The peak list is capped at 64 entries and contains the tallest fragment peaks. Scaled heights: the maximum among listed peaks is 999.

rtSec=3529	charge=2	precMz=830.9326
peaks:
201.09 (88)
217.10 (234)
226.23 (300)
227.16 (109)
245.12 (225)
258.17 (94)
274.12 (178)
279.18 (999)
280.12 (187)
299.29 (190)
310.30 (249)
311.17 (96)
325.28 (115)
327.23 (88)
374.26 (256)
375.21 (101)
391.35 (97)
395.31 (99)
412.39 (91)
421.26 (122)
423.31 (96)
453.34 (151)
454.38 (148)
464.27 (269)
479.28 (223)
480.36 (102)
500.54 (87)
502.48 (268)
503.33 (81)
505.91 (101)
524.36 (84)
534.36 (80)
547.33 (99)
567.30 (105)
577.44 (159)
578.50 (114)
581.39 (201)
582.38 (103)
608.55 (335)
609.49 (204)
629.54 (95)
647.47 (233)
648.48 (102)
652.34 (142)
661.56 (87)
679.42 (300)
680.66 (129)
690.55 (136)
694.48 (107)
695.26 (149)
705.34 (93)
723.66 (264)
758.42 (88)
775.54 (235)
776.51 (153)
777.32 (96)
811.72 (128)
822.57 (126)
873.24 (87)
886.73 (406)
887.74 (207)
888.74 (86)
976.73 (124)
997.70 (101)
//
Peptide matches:
* TGDPFEQPVIIGKPY: 99%
Modified residues: none | Theoretical neutral mass: 1659.8508 Da | Intensity explained: 31% | Cleavages seen: 7 of 14 | Precursor neutral mass: 1659.851 Da | Termini: one end was not made by the enzyme | Order taken from the database: T1-D3, P4-E6, P8-V9, G12-K13, P14-Y15
Fragment ions:
ion	m/z
y2	279.18
y4	464.27
y5	577.44
y6	690.55
y8	886.73
y12++	694.48
b3	274.12
b6	647.47
b7	775.54
b7-NH3	758.42
b6 M+1	648.48
b7 M+1	776.51
y8 M+1	887.74

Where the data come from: The sample comes from Arabidopsis thaliana. Conditions of this sample: genotype: DCS4 overexpression (Flag tag); treatment: immunoprecipitation bait DCS4 (Flag tag). Cleavage enzyme: trypsin. The instrument was Orbitrap Fusion, and the fragmentation method was HCD. The fragment scans are low resolution (about ±0.5 m/z).